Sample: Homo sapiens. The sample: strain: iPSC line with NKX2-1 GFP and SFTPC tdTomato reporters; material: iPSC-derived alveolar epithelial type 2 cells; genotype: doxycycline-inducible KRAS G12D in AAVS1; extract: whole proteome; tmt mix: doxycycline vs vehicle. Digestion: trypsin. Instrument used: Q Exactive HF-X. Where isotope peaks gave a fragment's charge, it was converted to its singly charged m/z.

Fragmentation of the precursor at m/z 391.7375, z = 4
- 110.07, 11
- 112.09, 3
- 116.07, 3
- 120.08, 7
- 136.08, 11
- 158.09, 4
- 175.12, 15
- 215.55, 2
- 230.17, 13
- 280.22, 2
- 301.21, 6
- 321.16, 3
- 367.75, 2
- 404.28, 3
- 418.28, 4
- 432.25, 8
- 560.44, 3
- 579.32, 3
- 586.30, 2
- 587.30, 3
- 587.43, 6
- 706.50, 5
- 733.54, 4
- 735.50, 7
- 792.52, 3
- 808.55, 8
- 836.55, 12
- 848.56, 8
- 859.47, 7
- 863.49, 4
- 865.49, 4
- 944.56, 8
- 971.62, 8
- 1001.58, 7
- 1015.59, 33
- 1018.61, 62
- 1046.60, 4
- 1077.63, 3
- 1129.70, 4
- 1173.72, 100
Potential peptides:
1. (tmt)-AMFHDK(tmt)K(tmt), probability 90%
Chemical formula: C63[13C]12H121N14[15N]3O16S
Monoisotopic mass: 1562.9212 Da
Precursor error: -0.2 ppm
Protein match: ESF1 homolog (ESF1, Q9H501)
Taxon: Homo sapiens
Observed mass: 1562.921 Da
Order not shown by the fragments: none
Explained peaks: 230.17 is intact tag, 110.07 is imm(H), 432.25 is b2, 848.56 is y3, 120.08 is imm(F), 301.21 is b1, 733.54 is y2, 579.32 is b3